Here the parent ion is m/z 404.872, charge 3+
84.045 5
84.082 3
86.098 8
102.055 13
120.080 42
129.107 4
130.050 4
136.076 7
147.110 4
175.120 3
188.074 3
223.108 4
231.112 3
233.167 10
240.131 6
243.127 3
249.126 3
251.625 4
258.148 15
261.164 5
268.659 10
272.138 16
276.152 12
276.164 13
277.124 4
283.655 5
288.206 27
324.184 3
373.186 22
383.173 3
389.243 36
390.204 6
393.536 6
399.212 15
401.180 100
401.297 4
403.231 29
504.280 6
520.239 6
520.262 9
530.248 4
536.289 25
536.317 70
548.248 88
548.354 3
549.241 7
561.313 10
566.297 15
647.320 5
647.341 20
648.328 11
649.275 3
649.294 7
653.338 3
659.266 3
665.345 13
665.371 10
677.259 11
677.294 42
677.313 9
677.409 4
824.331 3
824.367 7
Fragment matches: y1 (147.110) | y2 (276.152) | y3 (389.243) | y4 (536.317) | y4^2 (268.659) | y5 (665.345) | b2 (272.138) | b3 (401.180) | b4 (548.248) | b5 (677.294) | b6 (824.367) | y2-H2O (258.148) | y5-H2O (647.341) | y5-NH3 (648.328) | y8-NH3^2 (520.239) | b3-H2O (383.173) | b4-H2O (530.248) | a3 (373.186) | a5 (649.294) | internal-EFL (390.204) | imm(E-H2O) (84.045) | imm(K-NH3) (84.082) | imm(L/I) (86.098) | imm(E) (102.055) | imm(F) (120.080)
First choice: RDEFEFLEK, probability 99%
Molecular formula: C55H81N13O18; Calculated mass: 1211.5823 Da; Matched intensity: 66%; Bonds covered: 7 of 8; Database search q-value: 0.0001; Species: Homo sapiens

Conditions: The origin of the sample is Homo sapiens. Deep one-shot shotgun proteome profiling of an adult human dermal fibroblast cell line using a two-meter monolithic silica C18 capillary column without prefractionation. Triplicate measurements were merged to build a customised protein database for a project on iPS cells. Digest: trypsin. Instrument: TripleTOF 5600.